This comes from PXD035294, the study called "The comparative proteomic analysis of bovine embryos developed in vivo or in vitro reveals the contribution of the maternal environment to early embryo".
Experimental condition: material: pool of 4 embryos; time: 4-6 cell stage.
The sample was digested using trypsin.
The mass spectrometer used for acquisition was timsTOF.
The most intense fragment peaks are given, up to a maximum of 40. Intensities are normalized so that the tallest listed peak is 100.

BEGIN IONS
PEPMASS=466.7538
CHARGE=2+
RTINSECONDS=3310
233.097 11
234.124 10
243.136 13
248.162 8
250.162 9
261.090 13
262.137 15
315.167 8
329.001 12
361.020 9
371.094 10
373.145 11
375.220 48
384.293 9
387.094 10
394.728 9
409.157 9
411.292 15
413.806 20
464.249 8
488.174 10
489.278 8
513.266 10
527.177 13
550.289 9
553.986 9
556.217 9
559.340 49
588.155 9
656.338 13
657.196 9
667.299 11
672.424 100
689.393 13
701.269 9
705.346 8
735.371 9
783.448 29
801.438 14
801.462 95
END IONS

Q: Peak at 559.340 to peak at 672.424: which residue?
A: A difference of 113.084 is observed; it matches leucine or isoleucine (L/I), residue mass 113.084.

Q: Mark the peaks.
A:
  261.09 b2
  262.14 y2
  375.22 y3
  411.29 internal LAIL
  559.34 y5
  672.42 y6
  783.45 y7-H2O
  801.46 y7

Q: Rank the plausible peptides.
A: MELAILDK, probability 99%

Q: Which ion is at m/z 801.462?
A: Peak m/z 801.462 -> y7: the last 7 residues (ELAILDK), charge 1+.

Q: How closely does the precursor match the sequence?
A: A theoretical m/z of 466.7597 puts the error at -12.6 ppm.